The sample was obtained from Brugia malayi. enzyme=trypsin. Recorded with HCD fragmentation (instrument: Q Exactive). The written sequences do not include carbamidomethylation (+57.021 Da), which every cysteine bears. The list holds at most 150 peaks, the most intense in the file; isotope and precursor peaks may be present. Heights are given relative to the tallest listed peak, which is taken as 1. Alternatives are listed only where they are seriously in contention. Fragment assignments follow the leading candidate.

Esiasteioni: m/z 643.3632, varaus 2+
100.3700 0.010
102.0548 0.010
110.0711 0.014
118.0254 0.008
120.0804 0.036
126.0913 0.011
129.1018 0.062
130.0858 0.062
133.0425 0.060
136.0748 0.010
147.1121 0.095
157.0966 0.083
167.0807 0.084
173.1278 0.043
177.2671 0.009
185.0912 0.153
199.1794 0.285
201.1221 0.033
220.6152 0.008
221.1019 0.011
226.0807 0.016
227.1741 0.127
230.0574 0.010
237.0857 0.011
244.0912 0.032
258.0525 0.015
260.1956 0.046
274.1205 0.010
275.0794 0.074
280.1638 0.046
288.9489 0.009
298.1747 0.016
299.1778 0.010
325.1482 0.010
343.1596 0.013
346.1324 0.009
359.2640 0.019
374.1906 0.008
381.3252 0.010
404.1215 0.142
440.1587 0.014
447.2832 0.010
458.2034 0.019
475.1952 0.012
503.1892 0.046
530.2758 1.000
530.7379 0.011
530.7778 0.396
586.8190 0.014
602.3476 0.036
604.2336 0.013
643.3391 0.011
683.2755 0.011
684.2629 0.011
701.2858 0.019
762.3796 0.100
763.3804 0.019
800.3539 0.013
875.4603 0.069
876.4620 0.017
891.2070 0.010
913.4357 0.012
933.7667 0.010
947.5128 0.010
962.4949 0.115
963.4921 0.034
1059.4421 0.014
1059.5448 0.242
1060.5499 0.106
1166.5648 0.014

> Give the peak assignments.
147.11 → y1
260.20 → y2
359.26 → y3
602.35 → y5
762.38 → y6
875.46 → y7
962.49 → y8
1059.54 → y9
530.28 → y9^2+
586.82 → y10^2+
227.17 → b2
129.10 → y1-H2O
130.09 → y1-NH3
199.18 → a2
157.10 → internal-PS-CO
167.08 → internal-PS-H2O
173.13 → internal-SI-CO
185.09 → internal-PS
201.12 → internal-SI
226.08 → internal-NE-H2O
244.09 → internal-NE
274.12 → internal-IC
275.08 → internal-CN
280.16 → internal-LPS-H2O
298.17 → internal-LPS
325.15 → internal-NEV-H2O
343.16 → internal-NEV
404.12 → internal-CNE
458.20 → internal-PSIC
475.20 → internal-SICN
503.19 → internal-CNEV
701.29 → internal-PSICNE
102.05 → immonium E
133.04 → immonium C(cam)
530.78 → y9^2+ isotope
763.38 → y6 isotope
876.46 → y7 isotope
963.49 → y8 isotope
1060.55 → y9 isotope

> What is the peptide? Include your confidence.
ILPSICNEVLK
Confidence: very high, 99%
Competing matches: none found

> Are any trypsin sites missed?
No, none.